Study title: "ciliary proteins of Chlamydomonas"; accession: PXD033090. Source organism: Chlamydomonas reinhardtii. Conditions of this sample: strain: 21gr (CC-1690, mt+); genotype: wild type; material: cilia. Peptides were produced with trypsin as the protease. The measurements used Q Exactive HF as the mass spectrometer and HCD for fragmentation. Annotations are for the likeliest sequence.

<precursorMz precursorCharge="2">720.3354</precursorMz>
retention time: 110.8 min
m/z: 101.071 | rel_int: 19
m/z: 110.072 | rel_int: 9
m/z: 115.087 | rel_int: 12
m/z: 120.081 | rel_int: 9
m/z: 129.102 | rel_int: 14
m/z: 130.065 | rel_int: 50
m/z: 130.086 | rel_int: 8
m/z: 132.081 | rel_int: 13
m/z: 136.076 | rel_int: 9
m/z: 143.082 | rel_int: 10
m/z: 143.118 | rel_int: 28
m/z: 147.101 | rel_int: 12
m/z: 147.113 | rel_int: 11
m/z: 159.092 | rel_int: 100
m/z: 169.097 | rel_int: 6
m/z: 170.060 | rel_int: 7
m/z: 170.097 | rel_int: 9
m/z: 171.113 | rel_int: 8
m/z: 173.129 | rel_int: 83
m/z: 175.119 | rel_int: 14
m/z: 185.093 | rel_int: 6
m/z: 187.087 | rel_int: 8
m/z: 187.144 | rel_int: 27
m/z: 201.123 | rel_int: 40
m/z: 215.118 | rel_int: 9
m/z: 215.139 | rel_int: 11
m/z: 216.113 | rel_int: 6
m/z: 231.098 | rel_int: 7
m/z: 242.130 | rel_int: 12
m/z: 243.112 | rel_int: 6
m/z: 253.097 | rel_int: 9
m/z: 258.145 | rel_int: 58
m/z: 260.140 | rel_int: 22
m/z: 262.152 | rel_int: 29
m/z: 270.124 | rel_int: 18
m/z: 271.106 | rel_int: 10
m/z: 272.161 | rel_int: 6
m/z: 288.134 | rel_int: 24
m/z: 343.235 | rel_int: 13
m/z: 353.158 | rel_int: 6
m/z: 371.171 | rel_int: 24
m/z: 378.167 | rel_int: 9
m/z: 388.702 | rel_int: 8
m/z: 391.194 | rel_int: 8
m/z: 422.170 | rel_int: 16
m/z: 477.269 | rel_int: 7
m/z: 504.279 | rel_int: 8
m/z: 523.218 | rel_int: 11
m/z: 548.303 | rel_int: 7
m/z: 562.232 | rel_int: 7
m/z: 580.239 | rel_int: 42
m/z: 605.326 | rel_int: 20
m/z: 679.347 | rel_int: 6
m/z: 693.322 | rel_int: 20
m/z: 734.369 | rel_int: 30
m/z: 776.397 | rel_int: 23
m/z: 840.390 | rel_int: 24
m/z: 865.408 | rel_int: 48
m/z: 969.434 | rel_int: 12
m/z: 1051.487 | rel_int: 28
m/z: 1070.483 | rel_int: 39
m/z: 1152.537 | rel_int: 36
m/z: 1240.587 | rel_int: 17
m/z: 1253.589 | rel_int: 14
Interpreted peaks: 159.09: imm W; 175.12: y1; 260.14: a2; 262.15: y2; 270.12: b2-H2O; 288.13: b2; 371.17: b3-H2O; 391.19: y3; 504.28: y4; 605.33: y5; 734.37: y6; 865.41: y7; 1051.49: y8; 1152.54: y9; 1253.59: y10
Best match: WTTWMETIESR
Reliability: very strong, 99%
Modifications: none; Elemental formula: C64H94N16O20S; Precursor error: +0.8 ppm; Bonds covered: 10 of 10; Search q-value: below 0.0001; Measured neutral mass: 1438.656 Da; Residues the ladder does not order: none